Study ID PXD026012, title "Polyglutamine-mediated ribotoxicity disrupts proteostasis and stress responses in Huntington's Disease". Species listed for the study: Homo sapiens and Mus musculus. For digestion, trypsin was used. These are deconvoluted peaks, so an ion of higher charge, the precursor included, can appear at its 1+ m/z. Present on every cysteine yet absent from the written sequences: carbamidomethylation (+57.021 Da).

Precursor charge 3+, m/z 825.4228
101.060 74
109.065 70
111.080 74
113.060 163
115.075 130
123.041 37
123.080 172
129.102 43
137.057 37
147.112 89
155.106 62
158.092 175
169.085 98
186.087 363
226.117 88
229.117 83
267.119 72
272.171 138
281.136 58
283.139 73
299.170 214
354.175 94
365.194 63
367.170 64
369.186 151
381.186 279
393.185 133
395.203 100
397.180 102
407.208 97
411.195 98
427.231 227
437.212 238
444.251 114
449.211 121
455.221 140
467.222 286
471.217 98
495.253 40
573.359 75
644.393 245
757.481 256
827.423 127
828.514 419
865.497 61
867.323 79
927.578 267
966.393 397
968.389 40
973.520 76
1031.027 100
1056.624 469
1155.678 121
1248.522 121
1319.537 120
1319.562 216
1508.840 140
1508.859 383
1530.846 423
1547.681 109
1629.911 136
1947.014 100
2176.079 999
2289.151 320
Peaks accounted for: 147.112 (y1 +K); 573.359 (y5); 644.393 (y6 +A); 757.481 (y7 +L); 828.514 (y8 +A); 927.578 (y9 +V); 1056.624 (y10 +E); 1155.678 (y11 +V); 1508.859 (y16); 1031.027 (y21^2+); 2176.079 (y22 +D); 2289.151 (y23 +I); 186.087 (b2 +NA); 299.170 (b3 +I); 867.323 (b8); 966.393 (b9 +V); 1248.522 (b13); 1319.562 (b14 +A); 1547.681 (b16 +VE); 129.102 (y1-H2O); 158.092 (a2); 226.117 (internal PGA); 229.117 (internal ID); 283.139 (internal PGAG); 354.175 (internal PGAGA)
Call: NAIDDGCVVPGAGAVEVALAEALIK plus a sodium ion in place of a proton (+21.982 Da), site not determined (probable, 90%)
Source protein: T-complex protein 1 subunit zeta (Cct6a, P80317)
Residues: 400-424